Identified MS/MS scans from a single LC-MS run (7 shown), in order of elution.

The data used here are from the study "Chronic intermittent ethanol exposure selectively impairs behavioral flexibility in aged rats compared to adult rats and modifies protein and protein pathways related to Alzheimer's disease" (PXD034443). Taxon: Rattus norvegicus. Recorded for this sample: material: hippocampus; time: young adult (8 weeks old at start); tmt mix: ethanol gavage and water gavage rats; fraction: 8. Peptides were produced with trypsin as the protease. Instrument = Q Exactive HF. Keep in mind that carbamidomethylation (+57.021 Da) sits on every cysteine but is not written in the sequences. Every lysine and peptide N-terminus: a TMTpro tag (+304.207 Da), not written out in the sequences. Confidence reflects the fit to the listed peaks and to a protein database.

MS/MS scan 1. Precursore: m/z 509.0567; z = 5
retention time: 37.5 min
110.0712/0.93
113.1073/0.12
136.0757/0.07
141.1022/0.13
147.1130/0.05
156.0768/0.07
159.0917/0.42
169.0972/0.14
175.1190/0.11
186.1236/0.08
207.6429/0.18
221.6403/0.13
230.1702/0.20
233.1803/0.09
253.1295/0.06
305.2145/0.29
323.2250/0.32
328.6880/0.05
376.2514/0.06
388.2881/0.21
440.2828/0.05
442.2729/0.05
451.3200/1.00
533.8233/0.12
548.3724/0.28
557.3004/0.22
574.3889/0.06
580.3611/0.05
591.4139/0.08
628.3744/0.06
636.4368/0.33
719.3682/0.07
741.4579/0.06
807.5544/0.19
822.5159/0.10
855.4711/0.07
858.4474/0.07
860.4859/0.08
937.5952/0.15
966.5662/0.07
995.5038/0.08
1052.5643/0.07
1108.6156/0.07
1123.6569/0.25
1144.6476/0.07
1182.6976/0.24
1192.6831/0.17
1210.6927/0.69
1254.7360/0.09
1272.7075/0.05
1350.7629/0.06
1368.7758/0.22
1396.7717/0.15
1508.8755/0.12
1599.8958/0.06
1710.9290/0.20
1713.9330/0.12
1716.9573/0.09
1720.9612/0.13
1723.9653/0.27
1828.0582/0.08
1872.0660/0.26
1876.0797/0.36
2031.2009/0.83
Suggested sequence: HDVMAHVHTFGHCCPK
Match probability: 90%
Not ruled out: n/a
Elemental formula: C98[13C]14H171N29[15N]4O28S3; Calculated monoisotopic mass: 2540.2485 Da; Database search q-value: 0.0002
Peak annotations:
110.0712/0.93 <imm H>
113.1073/0.12 <none>
136.0757/0.07 <none>
141.1022/0.13 <none>
147.1130/0.05 <none>
156.0768/0.07 <none>
159.0917/0.42 <none>
169.0972/0.14 <none>
175.1190/0.11 <none>
186.1236/0.08 <none>
207.6429/0.18 <none>
221.6403/0.13 <b1²⁺>
230.1702/0.20 <none>
233.1803/0.09 <none>
253.1295/0.06 <none>
305.2145/0.29 <whole tag>
323.2250/0.32 <none>
328.6880/0.05 <b3²⁺>
376.2514/0.06 <none>
388.2881/0.21 <none>
440.2828/0.05 <none>
442.2729/0.05 <b1>
451.3200/1.00 <y1>
533.8233/0.12 <none>
548.3724/0.28 <y2>
557.3004/0.22 <b2>
574.3889/0.06 <none>
580.3611/0.05 <none>
591.4139/0.08 <none>
628.3744/0.06 <a3>
636.4368/0.33 <none>
719.3682/0.07 <none>
741.4579/0.06 <none>
807.5544/0.19 <none>
822.5159/0.10 <none>
855.4711/0.07 <none>
858.4474/0.07 <b5>
860.4859/0.08 <none>
937.5952/0.15 <none>
966.5662/0.07 <none>
995.5038/0.08 <b6>
1052.5643/0.07 <none>
1108.6156/0.07 <none>
1123.6569/0.25 <none>
1144.6476/0.07 <none>
1182.6976/0.24 <none>
1192.6831/0.17 <none>
1210.6927/0.69 <none>
1254.7360/0.09 <none>
1272.7075/0.05 <none>
1350.7629/0.06 <none>
1368.7758/0.22 <none>
1396.7717/0.15 <none>
1508.8755/0.12 <none>
1599.8958/0.06 <none>
1710.9290/0.20 <none>
1713.9330/0.12 <none>
1716.9573/0.09 <none>
1720.9612/0.13 <none>
1723.9653/0.27 <none>
1828.0582/0.08 <none>
1872.0660/0.26 <none>
1876.0797/0.36 <none>
2031.2009/0.83 <none>

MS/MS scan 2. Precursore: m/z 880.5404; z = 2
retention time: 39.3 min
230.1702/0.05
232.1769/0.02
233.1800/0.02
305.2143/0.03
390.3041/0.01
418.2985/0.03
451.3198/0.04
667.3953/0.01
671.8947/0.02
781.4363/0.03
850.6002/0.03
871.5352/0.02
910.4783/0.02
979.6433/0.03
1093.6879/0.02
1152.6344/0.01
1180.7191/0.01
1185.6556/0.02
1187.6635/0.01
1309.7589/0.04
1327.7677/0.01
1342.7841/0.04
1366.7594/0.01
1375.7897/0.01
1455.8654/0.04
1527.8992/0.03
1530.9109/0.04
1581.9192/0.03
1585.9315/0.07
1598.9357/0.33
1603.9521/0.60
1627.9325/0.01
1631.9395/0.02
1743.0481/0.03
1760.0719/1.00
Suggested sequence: IKENSEK
Match probability: 85%
Not ruled out: LKENSEK, 5%
Elemental formula: C59[13C]21H137N13[15N]6O23; Calculated monoisotopic mass: 1759.0661 Da; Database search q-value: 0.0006
Peak annotations (top candidate):
230.1702/0.05 <none>
232.1769/0.02 <none>
233.1800/0.02 <none>
305.2143/0.03 <whole tag>
390.3041/0.01 <a1>
418.2985/0.03 <b1>
451.3198/0.04 <y1>
667.3953/0.01 <y3>
671.8947/0.02 <y6²⁺>
781.4363/0.03 <y4>
850.6002/0.03 <b2>
871.5352/0.02 <prec-H2O²⁺>
910.4783/0.02 <y5>
979.6433/0.03 <b3>
1093.6879/0.02 <b4>
1152.6344/0.01 <none>
1180.7191/0.01 <b5>
1185.6556/0.02 <none>
1187.6635/0.01 <none>
1309.7589/0.04 <b6>
1327.7677/0.01 <none>
1342.7841/0.04 <y6>
1366.7594/0.01 <none>
1375.7897/0.01 <none>
1455.8654/0.04 <none>
1527.8992/0.03 <none>
1530.9109/0.04 <none>
1581.9192/0.03 <none>
1585.9315/0.07 <none>
1598.9357/0.33 <none>
1603.9521/0.60 <none>
1627.9325/0.01 <none>
1631.9395/0.02 <none>
1743.0481/0.03 <none>
1760.0719/1.00 <prec>

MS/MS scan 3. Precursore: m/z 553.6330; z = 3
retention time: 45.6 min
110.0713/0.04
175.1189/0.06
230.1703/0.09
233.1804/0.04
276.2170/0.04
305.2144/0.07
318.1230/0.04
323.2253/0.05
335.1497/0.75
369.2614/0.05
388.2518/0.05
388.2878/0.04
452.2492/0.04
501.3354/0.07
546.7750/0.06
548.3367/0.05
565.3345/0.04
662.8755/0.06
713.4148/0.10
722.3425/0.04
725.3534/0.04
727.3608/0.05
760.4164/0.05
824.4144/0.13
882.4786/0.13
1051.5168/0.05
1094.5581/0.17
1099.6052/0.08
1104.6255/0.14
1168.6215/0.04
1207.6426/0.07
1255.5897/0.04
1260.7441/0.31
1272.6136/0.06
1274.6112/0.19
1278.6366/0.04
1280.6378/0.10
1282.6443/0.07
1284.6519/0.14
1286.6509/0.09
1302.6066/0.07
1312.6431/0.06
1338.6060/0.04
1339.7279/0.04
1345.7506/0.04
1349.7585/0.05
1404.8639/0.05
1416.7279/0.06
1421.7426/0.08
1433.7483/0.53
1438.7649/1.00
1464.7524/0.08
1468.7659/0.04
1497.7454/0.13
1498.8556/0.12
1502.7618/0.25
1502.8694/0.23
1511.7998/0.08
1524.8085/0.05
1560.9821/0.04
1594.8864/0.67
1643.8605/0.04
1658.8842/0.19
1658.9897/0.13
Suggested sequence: M[Oxidation]LPDKDCR
Match probability: 99%
Not ruled out: n/a
Elemental formula: C57[13C]14H121N15[15N]4O21S2; Calculated monoisotopic mass: 1657.8777 Da; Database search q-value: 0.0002
Peak annotations:
110.0713/0.04 <none>
175.1189/0.06 <y1>
230.1703/0.09 <none>
233.1804/0.04 <none>
276.2170/0.04 <none>
305.2144/0.07 <whole tag>
318.1230/0.04 <y2-NH3>
323.2253/0.05 <none>
335.1497/0.75 <y2>
369.2614/0.05 <none>
388.2518/0.05 <none>
388.2878/0.04 <none>
452.2492/0.04 <b1>
501.3354/0.07 <b2-CH4SO>
546.7750/0.06 <none>
548.3367/0.05 <none>
565.3345/0.04 <b2>
662.8755/0.06 <b6²⁺>
713.4148/0.10 <b4-CH4SO>
722.3425/0.04 <none>
725.3534/0.04 <none>
727.3608/0.05 <none>
760.4164/0.05 <none>
824.4144/0.13 <none>
882.4786/0.13 <y4>
1051.5168/0.05 <none>
1094.5581/0.17 <y6>
1099.6052/0.08 <none>
1104.6255/0.14 <none>
1168.6215/0.04 <none>
1207.6426/0.07 <y7>
1255.5897/0.04 <none>
1260.7441/0.31 <b6-CH4SO>
1272.6136/0.06 <none>
1274.6112/0.19 <none>
1278.6366/0.04 <none>
1280.6378/0.10 <none>
1282.6443/0.07 <none>
1284.6519/0.14 <none>
1286.6509/0.09 <none>
1302.6066/0.07 <none>
1312.6431/0.06 <none>
1338.6060/0.04 <none>
1339.7279/0.04 <none>
1345.7506/0.04 <none>
1349.7585/0.05 <none>
1404.8639/0.05 <none>
1416.7279/0.06 <none>
1421.7426/0.08 <none>
1433.7483/0.53 <none>
1438.7649/1.00 <none>
1464.7524/0.08 <none>
1468.7659/0.04 <none>
1497.7454/0.13 <none>
1498.8556/0.12 <none>
1502.7618/0.25 <none>
1502.8694/0.23 <none>
1511.7998/0.08 <none>
1524.8085/0.05 <none>
1560.9821/0.04 <none>
1594.8864/0.67 <none>
1643.8605/0.04 <none>
1658.8842/0.19 <prec>
1658.9897/0.13 <none>

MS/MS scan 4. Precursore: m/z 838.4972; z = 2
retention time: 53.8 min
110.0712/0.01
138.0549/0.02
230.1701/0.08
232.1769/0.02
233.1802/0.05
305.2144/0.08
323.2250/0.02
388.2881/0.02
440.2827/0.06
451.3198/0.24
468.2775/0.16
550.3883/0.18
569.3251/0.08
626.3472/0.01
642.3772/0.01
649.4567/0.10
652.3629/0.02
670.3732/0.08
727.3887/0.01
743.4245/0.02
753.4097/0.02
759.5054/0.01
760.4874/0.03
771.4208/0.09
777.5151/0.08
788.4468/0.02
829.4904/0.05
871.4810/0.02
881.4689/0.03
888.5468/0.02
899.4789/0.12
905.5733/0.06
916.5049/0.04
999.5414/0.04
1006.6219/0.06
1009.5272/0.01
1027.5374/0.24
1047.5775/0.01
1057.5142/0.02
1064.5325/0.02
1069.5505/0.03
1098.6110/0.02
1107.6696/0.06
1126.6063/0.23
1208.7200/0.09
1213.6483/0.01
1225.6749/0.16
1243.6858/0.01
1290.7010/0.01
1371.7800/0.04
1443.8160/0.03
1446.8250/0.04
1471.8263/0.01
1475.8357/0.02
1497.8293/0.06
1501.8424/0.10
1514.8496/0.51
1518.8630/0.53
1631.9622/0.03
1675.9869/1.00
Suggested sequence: YTTTQQVVK
Match probability: 99%
Not ruled out: n/a
Elemental formula: C63[13C]14H128N14[15N]4O22; Calculated monoisotopic mass: 1674.9802 Da; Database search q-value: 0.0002
Peak annotations:
110.0712/0.01 <none>
138.0549/0.02 <none>
230.1701/0.08 <none>
232.1769/0.02 <none>
233.1802/0.05 <none>
305.2144/0.08 <whole tag>
323.2250/0.02 <none>
388.2881/0.02 <none>
440.2827/0.06 <a1>
451.3198/0.24 <y1>
468.2775/0.16 <b1>
550.3883/0.18 <y2>
569.3251/0.08 <b2>
626.3472/0.01 <none>
642.3772/0.01 <a3>
649.4567/0.10 <y3>
652.3629/0.02 <b3-H2O>
670.3732/0.08 <b3>
727.3887/0.01 <none>
743.4245/0.02 <a4>
753.4097/0.02 <b4-H2O>
759.5054/0.01 <y4-H2O>
760.4874/0.03 <y4-NH3>
771.4208/0.09 <b4>
777.5151/0.08 <y4>
788.4468/0.02 <none>
829.4904/0.05 <prec-H2O²⁺>
871.4810/0.02 <a5>
881.4689/0.03 <b5-H2O>
888.5468/0.02 <y5-NH3>
899.4789/0.12 <b5>
905.5733/0.06 <y5>
916.5049/0.04 <none>
999.5414/0.04 <a6>
1006.6219/0.06 <y6>
1009.5272/0.01 <b6-H2O>
1027.5374/0.24 <b6>
1047.5775/0.01 <none>
1057.5142/0.02 <none>
1064.5325/0.02 <none>
1069.5505/0.03 <none>
1098.6110/0.02 <a7>
1107.6696/0.06 <y7>
1126.6063/0.23 <b7>
1208.7200/0.09 <y8>
1213.6483/0.01 <none>
1225.6749/0.16 <b8>
1243.6858/0.01 <none>
1290.7010/0.01 <none>
1371.7800/0.04 <none>
1443.8160/0.03 <none>
1446.8250/0.04 <none>
1471.8263/0.01 <none>
1475.8357/0.02 <none>
1497.8293/0.06 <none>
1501.8424/0.10 <none>
1514.8496/0.51 <none>
1518.8630/0.53 <none>
1631.9622/0.03 <none>
1675.9869/1.00 <prec>

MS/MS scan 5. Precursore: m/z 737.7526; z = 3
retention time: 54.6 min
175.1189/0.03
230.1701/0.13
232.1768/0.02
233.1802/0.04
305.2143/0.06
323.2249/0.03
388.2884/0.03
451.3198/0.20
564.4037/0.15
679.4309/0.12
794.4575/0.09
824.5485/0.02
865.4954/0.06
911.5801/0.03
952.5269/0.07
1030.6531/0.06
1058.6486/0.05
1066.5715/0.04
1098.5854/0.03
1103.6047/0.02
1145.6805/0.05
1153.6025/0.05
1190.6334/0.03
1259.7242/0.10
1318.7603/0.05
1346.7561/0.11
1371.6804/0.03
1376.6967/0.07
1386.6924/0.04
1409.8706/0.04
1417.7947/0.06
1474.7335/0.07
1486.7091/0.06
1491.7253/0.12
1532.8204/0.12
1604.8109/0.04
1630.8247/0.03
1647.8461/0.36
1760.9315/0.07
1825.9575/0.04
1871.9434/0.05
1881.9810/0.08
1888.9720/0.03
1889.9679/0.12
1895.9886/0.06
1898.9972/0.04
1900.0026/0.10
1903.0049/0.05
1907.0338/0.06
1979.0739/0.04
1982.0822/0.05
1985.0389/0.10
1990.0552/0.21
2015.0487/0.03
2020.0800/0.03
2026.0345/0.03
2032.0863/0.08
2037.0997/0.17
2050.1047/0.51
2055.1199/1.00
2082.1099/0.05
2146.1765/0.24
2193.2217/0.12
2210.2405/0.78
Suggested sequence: KSSFSNSADDIK
Match probability: 99%
Not ruled out: n/a
Elemental formula: C78[13C]21H162N18[15N]6O31; Calculated monoisotopic mass: 2210.2364 Da; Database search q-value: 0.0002
Peak annotations:
175.1189/0.03 <none>
230.1701/0.13 <none>
232.1768/0.02 <none>
233.1802/0.04 <none>
305.2143/0.06 <whole tag>
323.2249/0.03 <none>
388.2884/0.03 <none>
451.3198/0.20 <y1>
564.4037/0.15 <y2>
679.4309/0.12 <y3>
794.4575/0.09 <y4>
824.5485/0.02 <b2>
865.4954/0.06 <y5>
911.5801/0.03 <b3>
952.5269/0.07 <y6>
1030.6531/0.06 <a4>
1058.6486/0.05 <b4>
1066.5715/0.04 <y7>
1098.5854/0.03 <none>
1103.6047/0.02 <none>
1145.6805/0.05 <b5>
1153.6025/0.05 <y8>
1190.6334/0.03 <none>
1259.7242/0.10 <b6>
1318.7603/0.05 <a7>
1346.7561/0.11 <b7>
1371.6804/0.03 <none>
1376.6967/0.07 <none>
1386.6924/0.04 <none>
1409.8706/0.04 <none>
1417.7947/0.06 <b8>
1474.7335/0.07 <y11>
1486.7091/0.06 <none>
1491.7253/0.12 <none>
1532.8204/0.12 <b9>
1604.8109/0.04 <none>
1630.8247/0.03 <b10-NH3>
1647.8461/0.36 <b10>
1760.9315/0.07 <b11>
1825.9575/0.04 <none>
1871.9434/0.05 <none>
1881.9810/0.08 <none>
1888.9720/0.03 <none>
1889.9679/0.12 <none>
1895.9886/0.06 <none>
1898.9972/0.04 <none>
1900.0026/0.10 <none>
1903.0049/0.05 <none>
1907.0338/0.06 <none>
1979.0739/0.04 <none>
1982.0822/0.05 <none>
1985.0389/0.10 <none>
1990.0552/0.21 <none>
2015.0487/0.03 <none>
2020.0800/0.03 <none>
2026.0345/0.03 <none>
2032.0863/0.08 <none>
2037.0997/0.17 <none>
2050.1047/0.51 <none>
2055.1199/1.00 <none>
2082.1099/0.05 <none>
2146.1765/0.24 <none>
2193.2217/0.12 <none>
2210.2405/0.78 <none>

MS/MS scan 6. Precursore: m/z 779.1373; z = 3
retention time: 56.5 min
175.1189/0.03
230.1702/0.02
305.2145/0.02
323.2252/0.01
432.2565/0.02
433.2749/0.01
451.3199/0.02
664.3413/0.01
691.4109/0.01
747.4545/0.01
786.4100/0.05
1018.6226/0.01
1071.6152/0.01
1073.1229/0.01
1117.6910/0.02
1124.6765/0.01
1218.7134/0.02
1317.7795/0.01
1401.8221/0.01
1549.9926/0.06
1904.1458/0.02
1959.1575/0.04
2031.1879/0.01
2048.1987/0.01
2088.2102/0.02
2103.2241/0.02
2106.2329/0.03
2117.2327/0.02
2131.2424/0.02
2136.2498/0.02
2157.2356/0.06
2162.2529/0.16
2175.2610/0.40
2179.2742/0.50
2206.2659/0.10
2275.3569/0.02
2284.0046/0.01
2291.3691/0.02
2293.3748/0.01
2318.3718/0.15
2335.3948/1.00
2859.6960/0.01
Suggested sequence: RTEITIVKPQESGLR
Match probability: 90%
Not ruled out: n/a
Elemental formula: C90[13C]14H181N25[15N]4O30; Calculated monoisotopic mass: 2334.3880 Da; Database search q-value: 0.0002
Peak annotations:
175.1189/0.03 <y1>
230.1702/0.02 <none>
305.2145/0.02 <whole tag>
323.2252/0.01 <none>
432.2565/0.02 <y4>
433.2749/0.01 <none>
451.3199/0.02 <none>
664.3413/0.01 <none>
691.4109/0.01 <b3>
747.4545/0.01 <none>
786.4100/0.05 <y7>
1018.6226/0.01 <b6>
1071.6152/0.01 <none>
1073.1229/0.01 <none>
1117.6910/0.02 <b7>
1124.6765/0.01 <none>
1218.7134/0.02 <y8>
1317.7795/0.01 <y9>
1401.8221/0.01 <none>
1549.9926/0.06 <b8>
1904.1458/0.02 <b11>
1959.1575/0.04 <none>
2031.1879/0.01 <b13-NH3>
2048.1987/0.01 <b13>
2088.2102/0.02 <none>
2103.2241/0.02 <none>
2106.2329/0.03 <none>
2117.2327/0.02 <none>
2131.2424/0.02 <none>
2136.2498/0.02 <none>
2157.2356/0.06 <none>
2162.2529/0.16 <none>
2175.2610/0.40 <none>
2179.2742/0.50 <none>
2206.2659/0.10 <none>
2275.3569/0.02 <none>
2284.0046/0.01 <none>
2291.3691/0.02 <none>
2293.3748/0.01 <none>
2318.3718/0.15 <none>
2335.3948/1.00 <prec>
2859.6960/0.01 <none>

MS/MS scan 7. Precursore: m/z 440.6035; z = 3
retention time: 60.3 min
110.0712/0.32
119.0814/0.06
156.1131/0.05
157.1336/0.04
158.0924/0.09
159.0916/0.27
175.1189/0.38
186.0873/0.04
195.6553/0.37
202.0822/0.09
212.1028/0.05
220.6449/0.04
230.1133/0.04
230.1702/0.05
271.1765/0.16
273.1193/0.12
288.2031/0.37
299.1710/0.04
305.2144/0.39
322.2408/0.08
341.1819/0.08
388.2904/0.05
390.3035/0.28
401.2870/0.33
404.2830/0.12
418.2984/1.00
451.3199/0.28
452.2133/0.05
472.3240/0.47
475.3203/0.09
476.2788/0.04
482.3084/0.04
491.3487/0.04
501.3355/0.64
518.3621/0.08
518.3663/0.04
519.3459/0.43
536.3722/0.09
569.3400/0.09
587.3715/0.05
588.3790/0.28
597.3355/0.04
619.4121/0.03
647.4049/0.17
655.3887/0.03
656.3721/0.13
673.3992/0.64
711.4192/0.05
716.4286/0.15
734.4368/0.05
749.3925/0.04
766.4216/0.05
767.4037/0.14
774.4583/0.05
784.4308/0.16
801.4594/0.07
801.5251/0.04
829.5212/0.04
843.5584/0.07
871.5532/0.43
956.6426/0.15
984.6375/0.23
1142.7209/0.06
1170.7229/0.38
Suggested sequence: ITQSNAILR
Match probability: 99%
Not ruled out: n/a
Elemental formula: C51[13C]7H103N15[15N]2O17; Calculated monoisotopic mass: 1318.7893 Da; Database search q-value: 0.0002
Peak annotations:
110.0712/0.32 <none>
119.0814/0.06 <none>
156.1131/0.05 <none>
157.1336/0.04 <none>
158.0924/0.09 <y1-NH3>
159.0916/0.27 <none>
175.1189/0.38 <y1>
186.0873/0.04 <NA internal>
195.6553/0.37 <none>
202.0822/0.09 <SN internal>
212.1028/0.05 <TQ-H2O internal>
220.6449/0.04 <none>
230.1133/0.04 <TQ internal>
230.1702/0.05 <none>
271.1765/0.16 <y2-NH3>
273.1193/0.12 <SNA internal>
288.2031/0.37 <y2>
299.1710/0.04 <NAI internal>
305.2144/0.39 <whole tag>
322.2408/0.08 <none>
341.1819/0.08 <none>
388.2904/0.05 <none>
390.3035/0.28 <a1>
401.2870/0.33 <y3>
404.2830/0.12 <none>
418.2984/1.00 <b1>
451.3199/0.28 <none>
452.2133/0.05 <none>
472.3240/0.47 <y4>
475.3203/0.09 <none>
476.2788/0.04 <none>
482.3084/0.04 <none>
491.3487/0.04 <a2>
501.3355/0.64 <b2-H2O>
518.3621/0.08 <none>
518.3663/0.04 <none>
519.3459/0.43 <b2>
536.3722/0.09 <none>
569.3400/0.09 <y5-NH3>
587.3715/0.05 <none>
588.3790/0.28 <none>
597.3355/0.04 <none>
619.4121/0.03 <a3>
647.4049/0.17 <b3>
655.3887/0.03 <y6-H2O>
656.3721/0.13 <y6-NH3>
673.3992/0.64 <y6>
711.4192/0.05 <none>
716.4286/0.15 <b4-H2O>
734.4368/0.05 <b4>
749.3925/0.04 <none>
766.4216/0.05 <none>
767.4037/0.14 <none>
774.4583/0.05 <none>
784.4308/0.16 <y7-NH3>
801.4594/0.07 <y7>
801.5251/0.04 <none>
829.5212/0.04 <none>
843.5584/0.07 <none>
871.5532/0.43 <none>
956.6426/0.15 <none>
984.6375/0.23 <none>
1142.7209/0.06 <none>
1170.7229/0.38 <none>